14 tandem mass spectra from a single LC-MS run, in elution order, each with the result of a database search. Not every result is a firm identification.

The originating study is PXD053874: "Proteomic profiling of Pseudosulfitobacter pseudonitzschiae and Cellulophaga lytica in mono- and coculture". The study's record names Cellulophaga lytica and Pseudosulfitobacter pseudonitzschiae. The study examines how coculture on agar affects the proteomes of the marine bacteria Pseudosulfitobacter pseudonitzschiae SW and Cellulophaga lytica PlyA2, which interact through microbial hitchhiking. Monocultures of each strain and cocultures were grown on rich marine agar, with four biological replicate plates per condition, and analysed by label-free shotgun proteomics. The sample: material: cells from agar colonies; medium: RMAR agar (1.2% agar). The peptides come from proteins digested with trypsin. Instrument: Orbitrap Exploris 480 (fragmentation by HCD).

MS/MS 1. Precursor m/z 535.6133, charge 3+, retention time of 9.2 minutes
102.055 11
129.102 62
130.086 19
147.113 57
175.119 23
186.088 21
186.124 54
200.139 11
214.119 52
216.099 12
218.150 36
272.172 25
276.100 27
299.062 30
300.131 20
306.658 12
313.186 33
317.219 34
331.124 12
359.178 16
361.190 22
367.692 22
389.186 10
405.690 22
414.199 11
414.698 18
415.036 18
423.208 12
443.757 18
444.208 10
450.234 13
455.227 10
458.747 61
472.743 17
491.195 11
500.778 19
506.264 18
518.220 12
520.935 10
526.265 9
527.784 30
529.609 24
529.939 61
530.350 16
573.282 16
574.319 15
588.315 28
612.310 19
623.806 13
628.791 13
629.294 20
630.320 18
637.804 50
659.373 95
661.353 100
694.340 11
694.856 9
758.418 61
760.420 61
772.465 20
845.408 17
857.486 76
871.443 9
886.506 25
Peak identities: y1+ = 147.113; y2+ = 218.150; y5+ = 574.319; y6+ = 661.353; y7+ = 760.420; b5+ = 630.320; b6++ = 359.178; b7+ = 845.408; b7++ = 423.208; b8++ = 472.743; b10++ = 573.282; b11++ = 637.804; b12++ = 694.340; y1-H2O+ = 129.102; y1-NH3+ = 130.086; y2-H2O+ = 200.139; y8-NH3+ = 871.443; b5-H2O+ = 612.310; b5-H2O++ = 306.658; b7-H2O++ = 414.199; b7-NH3++ = 414.698; b11-H2O++ = 628.791; b11-NH3++ = 629.294; parent-H2O+++ = 529.609; parent-NH3+++ = 529.939; int. SNE = 331.124; int. ESQV = 444.208; imm. E = 102.055
Leading candidate: TRDKESQVSNELAK (confidence 99%)

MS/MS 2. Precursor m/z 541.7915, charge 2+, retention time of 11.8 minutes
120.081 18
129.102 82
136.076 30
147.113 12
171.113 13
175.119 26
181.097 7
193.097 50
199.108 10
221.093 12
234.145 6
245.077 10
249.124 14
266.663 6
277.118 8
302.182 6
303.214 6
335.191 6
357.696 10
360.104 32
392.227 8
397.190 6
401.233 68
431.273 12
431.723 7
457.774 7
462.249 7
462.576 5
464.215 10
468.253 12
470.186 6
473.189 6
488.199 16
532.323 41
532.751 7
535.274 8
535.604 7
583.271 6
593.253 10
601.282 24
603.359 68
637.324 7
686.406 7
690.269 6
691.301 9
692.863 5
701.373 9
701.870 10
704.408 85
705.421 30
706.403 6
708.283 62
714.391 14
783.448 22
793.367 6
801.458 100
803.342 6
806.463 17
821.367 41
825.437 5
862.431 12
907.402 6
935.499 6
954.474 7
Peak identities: y1+ = 147.113; y2+ = 234.145; y3+ = 335.191; y7+ = 806.463; y8+ = 935.499; y8++ = 468.253; b2+ = 277.118; y1-H2O+ = 129.102; a2+ = 249.124; imm. F = 120.081
Leading candidate: FEETKLTSK (confidence 90%)
Apparently also in the isolation window: GYKDEDLPTATQKR [z=3] - y1+ = 175.119; b2+ = 221.093; y2+ = 303.214; y3+ = 431.273; b4+ = 464.215; y4+ = 532.323; b5+ = 593.253; y5+ = 603.359; y6+ = 704.408; b6+ = 708.283; y7+ = 801.458; b7+ = 821.367

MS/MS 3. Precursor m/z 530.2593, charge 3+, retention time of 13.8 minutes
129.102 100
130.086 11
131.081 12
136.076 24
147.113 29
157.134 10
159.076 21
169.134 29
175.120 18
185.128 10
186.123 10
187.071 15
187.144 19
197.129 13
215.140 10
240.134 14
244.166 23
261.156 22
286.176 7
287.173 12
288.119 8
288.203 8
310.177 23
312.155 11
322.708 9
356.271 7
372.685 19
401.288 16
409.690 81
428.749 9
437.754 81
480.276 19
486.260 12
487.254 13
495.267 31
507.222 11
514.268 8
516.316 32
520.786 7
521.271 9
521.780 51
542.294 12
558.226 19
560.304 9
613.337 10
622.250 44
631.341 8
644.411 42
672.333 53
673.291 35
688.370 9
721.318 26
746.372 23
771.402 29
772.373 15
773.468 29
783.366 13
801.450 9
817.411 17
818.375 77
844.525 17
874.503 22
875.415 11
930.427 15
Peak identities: y1+ = 147.113; y2+ = 261.156; y2++ = 131.081; y4+ = 507.222; y5+ = 622.250; y6+ = 721.318; y7+ = 818.375; y7++ = 409.690; b2+ = 159.076; b7+ = 672.333; b8+ = 771.402; y1-H2O+ = 129.102; y1-NH3+ = 130.086; int. PVD = 312.155; int. PVDMD = 558.226
Leading candidate: SAAKQEGVPVDMDNK (confidence 99%)
Apparently also in the isolation window: ADTEKDILR [z=2] - y1+ = 175.120; b2+ = 187.071; b3+ = 288.119; y2+ = 288.203; y3+ = 401.288; y4+ = 516.316; y5+ = 644.411; y7+ = 874.503

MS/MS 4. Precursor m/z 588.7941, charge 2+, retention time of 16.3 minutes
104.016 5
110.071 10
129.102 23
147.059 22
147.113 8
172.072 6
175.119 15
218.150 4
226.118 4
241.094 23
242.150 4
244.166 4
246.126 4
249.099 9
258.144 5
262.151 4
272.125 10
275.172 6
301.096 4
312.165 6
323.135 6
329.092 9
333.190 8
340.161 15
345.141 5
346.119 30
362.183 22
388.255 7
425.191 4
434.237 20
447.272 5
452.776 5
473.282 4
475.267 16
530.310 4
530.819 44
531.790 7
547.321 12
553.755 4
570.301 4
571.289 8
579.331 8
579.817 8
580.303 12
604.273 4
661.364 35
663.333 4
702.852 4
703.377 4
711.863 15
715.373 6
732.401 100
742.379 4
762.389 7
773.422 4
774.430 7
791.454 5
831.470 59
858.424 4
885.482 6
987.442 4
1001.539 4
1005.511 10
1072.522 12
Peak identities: y1+ = 175.119; y2+ = 262.151; y3+ = 333.190; y4+ = 434.237; y5+ = 547.321; y6+ = 661.364; y7+ = 732.401; y8+ = 831.470; y9+ = 1005.511; b2+ = 172.072; b3+ = 346.119; y7-NH3+ = 715.373; b3-NH3+ = 329.092
Leading candidate: NGC[+71.0371]VANLTASR (confidence 90%)

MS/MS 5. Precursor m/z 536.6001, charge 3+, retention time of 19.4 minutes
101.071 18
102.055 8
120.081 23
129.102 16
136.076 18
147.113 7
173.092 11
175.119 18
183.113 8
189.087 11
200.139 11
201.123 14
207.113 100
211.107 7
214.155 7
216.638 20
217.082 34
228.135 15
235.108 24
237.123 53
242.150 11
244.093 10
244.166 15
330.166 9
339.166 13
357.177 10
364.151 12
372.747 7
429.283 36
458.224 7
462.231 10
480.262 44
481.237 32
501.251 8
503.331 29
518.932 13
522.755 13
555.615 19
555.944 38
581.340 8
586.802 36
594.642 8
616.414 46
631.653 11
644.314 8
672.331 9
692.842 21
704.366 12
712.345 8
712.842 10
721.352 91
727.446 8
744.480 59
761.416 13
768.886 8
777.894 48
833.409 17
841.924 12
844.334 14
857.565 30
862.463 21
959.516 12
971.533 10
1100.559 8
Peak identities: y1+ = 147.113; y2+ = 244.166; y5+ = 581.340; y9+ = 971.533; y12++ = 672.331; y1-H2O+ = 129.102; a2+ = 237.123; imm. Q = 101.071; imm. E = 102.055; imm. Y = 136.076
Leading candidate: TYDQEGAVYTHVPK (confidence 90%)
Apparently also in the isolation window: SEIQLSIKR [z=2] - y1+ = 175.119; b2+ = 217.082; b3+ = 330.166; b4+ = 458.224; y4+ = 503.331; y5+ = 616.414

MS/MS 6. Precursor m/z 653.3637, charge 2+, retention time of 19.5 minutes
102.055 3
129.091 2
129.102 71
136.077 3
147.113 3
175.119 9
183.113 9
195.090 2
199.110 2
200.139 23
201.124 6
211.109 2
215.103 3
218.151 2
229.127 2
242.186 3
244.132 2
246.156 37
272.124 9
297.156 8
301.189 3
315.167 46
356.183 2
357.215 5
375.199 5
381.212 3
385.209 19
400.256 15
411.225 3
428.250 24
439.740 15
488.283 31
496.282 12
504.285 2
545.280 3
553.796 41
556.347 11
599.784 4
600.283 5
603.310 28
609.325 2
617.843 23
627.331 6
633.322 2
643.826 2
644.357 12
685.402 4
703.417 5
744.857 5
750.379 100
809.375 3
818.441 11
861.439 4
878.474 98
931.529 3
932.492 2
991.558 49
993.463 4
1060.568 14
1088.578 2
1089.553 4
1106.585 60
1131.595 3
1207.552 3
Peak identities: y1+ = 175.119; y2+ = 246.156; y3+ = 375.199; y4+ = 488.283; y5+ = 603.310; y6+ = 750.379; y7+ = 878.474; y7++ = 439.740; y8+ = 991.558; y8++ = 496.282; y9+ = 1106.585; y9++ = 553.796; y10++ = 617.843; b2+ = 200.139; b3+ = 315.167; b4+ = 428.250; b5+ = 556.347; b6+ = 703.417; b7+ = 818.441; b8+ = 931.529; b9+ = 1060.568; b10+ = 1131.595; y2-NH3+ = 229.127; y9-H2O+ = 1088.578; y9-NH3+ = 1089.553; y9-NH3++ = 545.280; y10-NH3++ = 609.325; b2-NH3+ = 183.113; b3-H2O+ = 297.156; b4-NH3+ = 411.225; b6-H2O+ = 685.402; a4+ = 400.256; parent-H2O++ = 644.357; int. IK = 242.186; int. KD = 244.132; int. KDI = 357.215; int. DIKF = 504.285; imm. E = 102.055
Leading candidate: AKDIKFDIEAR (confidence 99%)

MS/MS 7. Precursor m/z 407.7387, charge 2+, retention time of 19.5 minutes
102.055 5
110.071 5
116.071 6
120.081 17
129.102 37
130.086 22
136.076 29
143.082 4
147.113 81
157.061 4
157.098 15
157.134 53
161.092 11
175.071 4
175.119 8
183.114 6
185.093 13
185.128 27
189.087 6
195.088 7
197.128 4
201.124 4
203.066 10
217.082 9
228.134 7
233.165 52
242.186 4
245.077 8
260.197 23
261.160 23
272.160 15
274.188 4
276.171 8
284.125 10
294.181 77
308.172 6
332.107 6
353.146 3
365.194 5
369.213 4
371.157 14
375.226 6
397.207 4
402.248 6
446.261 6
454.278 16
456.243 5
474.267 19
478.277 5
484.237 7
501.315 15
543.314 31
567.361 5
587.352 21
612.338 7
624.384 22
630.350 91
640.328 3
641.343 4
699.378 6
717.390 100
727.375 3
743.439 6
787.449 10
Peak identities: y1+ = 147.113; y2+ = 260.197; y3+ = 375.226; y4+ = 446.261; y5+ = 543.314; y6+ = 630.350; b2+ = 185.128; b3+ = 272.160; b4+ = 369.213; y1-H2O+ = 129.102; y1-NH3+ = 130.086; y2-H2O+ = 242.186; y6-H2O+ = 612.338; a2+ = 157.134; int. PAD = 284.125; int. SPAD = 371.157; int. PADL = 397.207
Leading candidate: ALSPADLK (confidence 99%)

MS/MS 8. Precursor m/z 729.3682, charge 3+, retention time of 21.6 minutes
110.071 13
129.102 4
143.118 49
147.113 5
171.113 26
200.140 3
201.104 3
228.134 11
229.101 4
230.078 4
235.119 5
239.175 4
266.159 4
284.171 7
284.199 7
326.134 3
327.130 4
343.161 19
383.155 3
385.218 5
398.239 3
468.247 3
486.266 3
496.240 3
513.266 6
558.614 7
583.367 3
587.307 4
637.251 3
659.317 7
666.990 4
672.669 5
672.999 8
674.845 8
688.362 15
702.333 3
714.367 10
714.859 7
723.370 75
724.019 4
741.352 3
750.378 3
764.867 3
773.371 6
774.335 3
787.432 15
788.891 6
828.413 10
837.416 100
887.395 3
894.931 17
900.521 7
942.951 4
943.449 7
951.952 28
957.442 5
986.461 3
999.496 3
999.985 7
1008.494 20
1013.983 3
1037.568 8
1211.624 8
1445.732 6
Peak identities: y1+ = 147.113; y2+ = 284.171; y3+ = 385.218; y4+ = 486.266; y5+ = 587.307; y6+ = 688.362; y7+ = 787.432; y8+ = 900.521; y9+ = 1037.568; y10+ = 1211.624; y11++ = 674.845; y12+ = 1445.732; y12++ = 723.370; y13++ = 788.891; y14++ = 837.416; y15++ = 894.931; y17++ = 1008.494; y17+++ = 672.669; b2+ = 171.113; b3+ = 284.199; b4+ = 398.239; b5+ = 513.266; b7+ = 741.352; b17++ = 951.952; y1-H2O+ = 129.102; y2-H2O+ = 266.159; y12-H2O++ = 714.367; y12-NH3++ = 714.859; y14-H2O++ = 828.413; y17-H2O++ = 999.496; y17-NH3++ = 999.985; b5-NH3+ = 496.240; b17-H2O++ = 942.951; b17-NH3++ = 943.449; a2+ = 143.118; int. LN-CO = 200.140; int. PM-CO = 201.104; int. LN = 228.134; int. PM = 229.101; int. ND = 230.078; int. PH = 235.119; int. NDP = 327.130; int. LND = 343.161; imm. H = 110.071; y17+++ M+1 = 672.999
Leading candidate: GILNDPMPHC[+71.0371]HIVTTTTHK (confidence 90%)

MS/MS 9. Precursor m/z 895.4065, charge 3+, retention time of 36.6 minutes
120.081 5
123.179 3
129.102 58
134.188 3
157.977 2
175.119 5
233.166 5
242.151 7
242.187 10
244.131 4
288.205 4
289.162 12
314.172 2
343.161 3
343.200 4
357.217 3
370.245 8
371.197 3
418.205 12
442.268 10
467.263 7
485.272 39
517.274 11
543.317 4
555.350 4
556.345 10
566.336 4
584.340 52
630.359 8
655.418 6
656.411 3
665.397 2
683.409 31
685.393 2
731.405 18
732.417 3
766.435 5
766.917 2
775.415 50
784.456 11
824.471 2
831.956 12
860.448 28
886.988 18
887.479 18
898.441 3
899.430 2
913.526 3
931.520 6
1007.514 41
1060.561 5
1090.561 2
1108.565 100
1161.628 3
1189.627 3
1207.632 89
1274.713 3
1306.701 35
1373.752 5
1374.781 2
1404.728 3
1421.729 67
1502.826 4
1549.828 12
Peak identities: y7+ = 898.441; b11+ = 1207.632; y1-H2O+ = 129.102; a2+ = 233.166; imm. F = 120.081
Leading candidate: FIGSQGKFDNLDDFDSPFEYQSK (confidence 60%)
Apparently also in the isolation window: GAIKDVVTFETLVENR [z=2] - y1+ = 175.119; b3+ = 242.151; y2+ = 289.162; b4+ = 370.245; y3+ = 418.205; b5+ = 485.272; y4+ = 517.274; b6+ = 584.340; y5+ = 630.359; b7+ = 683.409; y6+ = 731.405; b8+ = 784.456; y7+ = 860.448; b9+ = 931.520; y8+ = 1007.514; b10+ = 1060.561; y9+ = 1108.565; y11+ = 1306.701; y12+ = 1421.729; y13+ = 1549.828

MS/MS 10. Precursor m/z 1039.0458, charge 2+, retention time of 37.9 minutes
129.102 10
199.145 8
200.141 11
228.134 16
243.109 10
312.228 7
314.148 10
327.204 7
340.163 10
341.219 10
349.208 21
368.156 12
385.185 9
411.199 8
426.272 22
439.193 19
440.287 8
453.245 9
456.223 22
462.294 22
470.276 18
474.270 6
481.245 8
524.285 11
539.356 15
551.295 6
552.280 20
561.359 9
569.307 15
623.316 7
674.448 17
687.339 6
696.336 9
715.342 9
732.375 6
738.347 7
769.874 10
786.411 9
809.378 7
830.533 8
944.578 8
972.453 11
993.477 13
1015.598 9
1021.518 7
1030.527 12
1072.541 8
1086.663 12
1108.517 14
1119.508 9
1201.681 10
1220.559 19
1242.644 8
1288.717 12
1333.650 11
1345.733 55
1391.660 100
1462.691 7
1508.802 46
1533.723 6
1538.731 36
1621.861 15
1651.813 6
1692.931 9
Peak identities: y9+ = 993.477; y10+ = 1108.517; y13+ = 1391.660; y13++ = 696.336; y14+ = 1538.731; y14++ = 769.874; y15+ = 1651.813; b2+ = 199.145; b3+ = 312.228; b4+ = 426.272; b5+ = 539.356; parent-NH3++ = 1030.527; int. VLN = 327.204; int. LNI = 341.219; int. VLNI = 440.287
Leading candidate: VVLNIFPSVDTGTC[+71.0371]AQSVR (confidence 90%)

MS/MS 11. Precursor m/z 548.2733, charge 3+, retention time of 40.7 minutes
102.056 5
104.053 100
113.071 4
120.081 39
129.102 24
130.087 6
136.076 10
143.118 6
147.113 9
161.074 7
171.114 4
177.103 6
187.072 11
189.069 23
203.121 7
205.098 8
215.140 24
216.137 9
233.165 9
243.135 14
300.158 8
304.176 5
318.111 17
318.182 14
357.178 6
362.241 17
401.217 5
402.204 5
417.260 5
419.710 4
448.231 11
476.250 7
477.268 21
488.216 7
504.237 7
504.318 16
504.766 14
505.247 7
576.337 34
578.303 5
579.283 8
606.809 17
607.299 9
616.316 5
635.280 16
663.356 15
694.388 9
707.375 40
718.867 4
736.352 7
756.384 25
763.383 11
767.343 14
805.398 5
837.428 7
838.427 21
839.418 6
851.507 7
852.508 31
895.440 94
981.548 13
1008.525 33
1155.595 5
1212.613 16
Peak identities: none made
Leading candidate: unassigned

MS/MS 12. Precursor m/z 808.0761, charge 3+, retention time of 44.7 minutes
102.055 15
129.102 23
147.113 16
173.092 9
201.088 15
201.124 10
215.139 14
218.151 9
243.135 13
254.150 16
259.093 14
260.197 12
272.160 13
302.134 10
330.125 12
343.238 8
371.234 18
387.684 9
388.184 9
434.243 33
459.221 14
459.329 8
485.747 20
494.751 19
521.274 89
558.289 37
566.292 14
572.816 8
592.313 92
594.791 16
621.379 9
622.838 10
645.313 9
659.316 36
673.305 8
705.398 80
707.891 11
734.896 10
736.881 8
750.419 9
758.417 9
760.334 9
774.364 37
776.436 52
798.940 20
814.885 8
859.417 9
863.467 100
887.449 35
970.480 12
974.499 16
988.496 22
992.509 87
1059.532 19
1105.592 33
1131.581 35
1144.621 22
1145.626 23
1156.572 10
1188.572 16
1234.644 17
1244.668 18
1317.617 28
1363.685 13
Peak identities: y1+ = 147.113; y2+ = 260.197; y3+ = 434.243; y4+ = 521.274; y5+ = 592.313; y6+ = 705.398; y7+ = 776.436; y8+ = 863.467; y9+ = 992.509; y10+ = 1105.592; y11+ = 1234.644; y12+ = 1363.685; b4+ = 388.184; b5+ = 459.221; b6+ = 558.289; b8+ = 774.364; b8++ = 387.684; b9+ = 887.449; b10+ = 988.496; b10++ = 494.751; b11+ = 1059.532; b12+ = 1188.572; b12++ = 594.791; b13+ = 1317.617; b13++ = 659.316; b17++ = 859.417; y1-H2O+ = 129.102; y7-H2O+ = 758.417; y9-H2O+ = 974.499; b10-H2O+ = 970.480; b10-H2O++ = 485.747; b16-H2O++ = 814.885; int. TA = 173.092; int. AE = 201.088; int. VT = 201.124; int. IT = 215.139; int. EL = 243.135; int. AVT-H2O = 254.150; int. EE = 259.093; int. AVT = 272.160; int. TAE = 302.134; imm. E = 102.055
Leading candidate: SGKDAVTDITAEELESALASC[+71.0371]LK (confidence 90%)

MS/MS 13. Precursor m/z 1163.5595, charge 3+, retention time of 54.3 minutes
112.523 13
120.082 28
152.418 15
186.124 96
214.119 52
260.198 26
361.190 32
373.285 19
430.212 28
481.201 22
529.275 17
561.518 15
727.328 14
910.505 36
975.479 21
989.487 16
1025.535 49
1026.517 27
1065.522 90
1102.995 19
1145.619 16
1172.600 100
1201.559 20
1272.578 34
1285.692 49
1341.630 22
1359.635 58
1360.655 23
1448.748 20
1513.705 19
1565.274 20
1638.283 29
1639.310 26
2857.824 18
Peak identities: y2+ = 260.198; y3+ = 373.285; y7+ = 910.505; y8+ = 1025.535; y9+ = 1172.600; y10+ = 1285.692; y11+ = 1448.748; y18++ = 1065.522; y28++ = 1638.283; b2+ = 214.119; b3+ = 361.190; b8+ = 975.479; b10+ = 1201.559; b12+ = 1359.635; b14+ = 1513.705; b4-H2O+ = 430.212; b5-H2O+ = 529.275; b12-H2O+ = 1341.630; a2+ = 186.124; imm. F = 120.082
Leading candidate: NVFSVQYHPEASPGPNDSNYLFDNFFELIK (confidence 90%)

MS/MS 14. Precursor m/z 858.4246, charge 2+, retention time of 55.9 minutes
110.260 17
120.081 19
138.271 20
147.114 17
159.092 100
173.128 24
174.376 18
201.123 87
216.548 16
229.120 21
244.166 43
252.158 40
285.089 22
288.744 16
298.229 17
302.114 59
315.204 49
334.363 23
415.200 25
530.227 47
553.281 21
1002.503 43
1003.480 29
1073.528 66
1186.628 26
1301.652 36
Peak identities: y1+ = 147.114; y2+ = 244.166; y3+ = 315.204; y8+ = 1002.503; y9+ = 1073.528; y10+ = 1186.628; y11+ = 1301.652; b2+ = 229.120; b3+ = 415.200; b4+ = 530.227; a2+ = 201.123; int. WD = 302.114; imm. F = 120.081; imm. W = 159.092
Leading candidate: DIWDLADYFYVAPK (confidence 99%)